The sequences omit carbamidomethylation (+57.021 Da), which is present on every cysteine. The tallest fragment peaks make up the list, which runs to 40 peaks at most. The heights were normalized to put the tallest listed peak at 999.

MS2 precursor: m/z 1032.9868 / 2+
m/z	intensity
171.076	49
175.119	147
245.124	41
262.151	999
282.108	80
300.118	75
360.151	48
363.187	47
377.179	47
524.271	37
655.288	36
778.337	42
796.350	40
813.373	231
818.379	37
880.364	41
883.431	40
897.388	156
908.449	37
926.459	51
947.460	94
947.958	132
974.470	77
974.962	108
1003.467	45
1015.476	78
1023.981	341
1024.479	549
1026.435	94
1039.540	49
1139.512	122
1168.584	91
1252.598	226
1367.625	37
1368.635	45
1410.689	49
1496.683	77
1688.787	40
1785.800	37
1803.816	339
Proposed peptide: [Acetyl]-EQIREDILENQFMDSR (firm)
PTMs: acetylation on the N-terminus | Matched intensity: 89% | Bond coverage: 11 of 15 | Protein: Glutathione S-transferase Mu 2 (GSTM2, P28161) | Neutral mass: 2063.959 Da | Stretches of unproven order: I3-E5, N10-Q11, F12-M13
Interpreted peaks:
175.119	y1
245.124	y2-NH3
262.151	y2
282.108	b2-H2O
300.118	b2
360.151	y3-NH3
377.179	y3
655.288	y5
796.350	b6-NH3
813.373	b6
818.379	y13-NH3(2+)
880.364	y7-NH3
883.431	y14(2+)
897.388	y7
908.449	b7-H2O
926.459	b7
947.460	y15(2+)
947.958	y15(2+)+i
1023.981	prec-H2O(2+)
1024.479	prec-NH3(2+)
1026.435	y8
1039.540	b8
1139.512	y9
1168.584	b9
1252.598	y10
1367.625	y11
1368.635	y11+i
1410.689	b11
1688.787	b13
1785.800	b14-H2O
1803.816	b14

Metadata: The material is from Homo sapiens. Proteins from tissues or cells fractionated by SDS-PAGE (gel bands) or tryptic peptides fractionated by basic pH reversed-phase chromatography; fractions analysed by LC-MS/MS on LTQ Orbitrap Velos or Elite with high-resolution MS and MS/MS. Sample details: clinical group: histologically normal; time: adult; material: testis; extract: SDS-PAGE gel protein fractionation; method: gel fractionation, LTQ Orbitrap Elite; fraction: 19. Digestion protease: trypsin. Fragmentation mode: HCD.